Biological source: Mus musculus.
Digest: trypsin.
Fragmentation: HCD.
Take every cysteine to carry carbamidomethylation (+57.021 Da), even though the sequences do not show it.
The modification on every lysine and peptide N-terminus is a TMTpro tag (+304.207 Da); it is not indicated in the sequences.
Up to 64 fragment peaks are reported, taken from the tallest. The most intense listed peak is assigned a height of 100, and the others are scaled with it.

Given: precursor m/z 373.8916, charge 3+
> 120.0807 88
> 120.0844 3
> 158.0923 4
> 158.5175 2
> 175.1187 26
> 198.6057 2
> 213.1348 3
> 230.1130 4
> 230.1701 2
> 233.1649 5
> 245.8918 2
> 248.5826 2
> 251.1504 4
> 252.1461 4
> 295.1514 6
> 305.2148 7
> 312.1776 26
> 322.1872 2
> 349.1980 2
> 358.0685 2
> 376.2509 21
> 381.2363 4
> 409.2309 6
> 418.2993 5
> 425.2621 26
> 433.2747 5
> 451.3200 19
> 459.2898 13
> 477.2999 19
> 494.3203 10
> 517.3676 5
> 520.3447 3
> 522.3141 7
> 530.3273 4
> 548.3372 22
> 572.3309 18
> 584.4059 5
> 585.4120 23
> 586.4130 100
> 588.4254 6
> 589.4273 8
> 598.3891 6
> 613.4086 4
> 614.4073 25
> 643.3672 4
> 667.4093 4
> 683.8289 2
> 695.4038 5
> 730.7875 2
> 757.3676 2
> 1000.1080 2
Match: ATAFLHR - 99%
Mods: only the fixed ones
Formula: C45[13C]7H83N13[15N]2O12
Calculated mass: 1118.6521 Da
Mass error: +0.8 ppm
Share of listed intensity explained: 52%
Bond coverage: 6 of 6
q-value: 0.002
Source protein: Serine/threonine-protein kinase WNK2 (Wnk2, Q3UH66)
Protein positions: 1785-1791
Assignments:
120.08  immonium F
175.12  y1
312.18  y2
425.26  y3
548.34  b3
376.25  b1
477.30  b2
572.33  y4
459.29  b2-H2O
305.21  cleaved tag
295.15  y2-NH3
695.40  b4
643.37  y5
251.15  LH internal
530.33  b3-H2O
158.09  y1-NH3
667.41  a4
520.34  a3
213.13  y3++
322.19  y5++